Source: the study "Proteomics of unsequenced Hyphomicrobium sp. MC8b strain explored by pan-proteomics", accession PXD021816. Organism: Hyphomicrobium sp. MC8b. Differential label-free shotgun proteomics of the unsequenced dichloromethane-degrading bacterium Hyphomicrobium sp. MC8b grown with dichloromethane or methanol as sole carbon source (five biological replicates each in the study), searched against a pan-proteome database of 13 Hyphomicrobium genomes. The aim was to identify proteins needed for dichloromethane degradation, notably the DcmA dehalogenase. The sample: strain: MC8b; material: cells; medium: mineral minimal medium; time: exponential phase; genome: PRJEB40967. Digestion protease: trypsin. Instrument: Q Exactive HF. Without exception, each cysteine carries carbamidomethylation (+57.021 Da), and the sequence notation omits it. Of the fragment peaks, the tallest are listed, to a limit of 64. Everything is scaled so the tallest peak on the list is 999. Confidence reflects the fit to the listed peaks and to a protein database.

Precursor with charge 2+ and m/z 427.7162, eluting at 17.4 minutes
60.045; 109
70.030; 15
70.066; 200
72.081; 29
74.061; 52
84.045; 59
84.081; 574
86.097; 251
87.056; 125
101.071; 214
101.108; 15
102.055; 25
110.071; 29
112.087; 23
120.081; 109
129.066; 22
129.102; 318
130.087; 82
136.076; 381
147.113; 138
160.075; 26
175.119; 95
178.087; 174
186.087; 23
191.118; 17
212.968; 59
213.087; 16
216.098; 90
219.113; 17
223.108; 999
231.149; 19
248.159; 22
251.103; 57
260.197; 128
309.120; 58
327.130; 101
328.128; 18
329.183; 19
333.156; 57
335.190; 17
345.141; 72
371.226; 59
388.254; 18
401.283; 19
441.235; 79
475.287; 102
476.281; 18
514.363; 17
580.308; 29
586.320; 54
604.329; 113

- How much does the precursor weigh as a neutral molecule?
  The neutral mass is 853.418 Da, from (m/z − 1.00728) × 2.

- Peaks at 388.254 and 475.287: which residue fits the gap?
  The two peaks differ by 87.033; this matches serine (S), residue mass 87.032.

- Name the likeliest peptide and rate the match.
  SYESQLK (prob. 99%)

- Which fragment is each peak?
  * 60.045 = a1
* 84.045 = imm E-H2O
* 84.081 = imm K-NH3
* 86.097 = imm L/I
* 101.071 = imm Q
* 101.108 = imm K
* 102.055 = imm E
* 129.102 = y1-H2O
* 130.087 = y1-NH3
* 136.076 = imm Y
* 147.113 = y1
* 216.098 = internal SQ
* 223.108 = a2
* 251.103 = b2
* 260.197 = y2
* 327.130 = internal ESQ-H2O
* 329.183 = internal SQL
* 345.141 = internal ESQ
* 371.226 = y3-NH3
* 388.254 = y3
* 475.287 = y4
* 586.320 = y5-H2O
* 604.329 = y5

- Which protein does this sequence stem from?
  Polyphosphate kinase (ppk, A0A1I7NQ91, Hyphomicrobium facile), residues 260 to 266 (shared; other genes: 1).

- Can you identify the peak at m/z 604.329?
  m/z 604.329 is identified as y5, representing the last 5 residues (ESQLK), charge 1+.

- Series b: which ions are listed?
  b2.

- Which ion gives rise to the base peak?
  You are looking at a2 at m/z 223.108, which corresponds to the first 2 residues (SY), charge 1+, minus CO.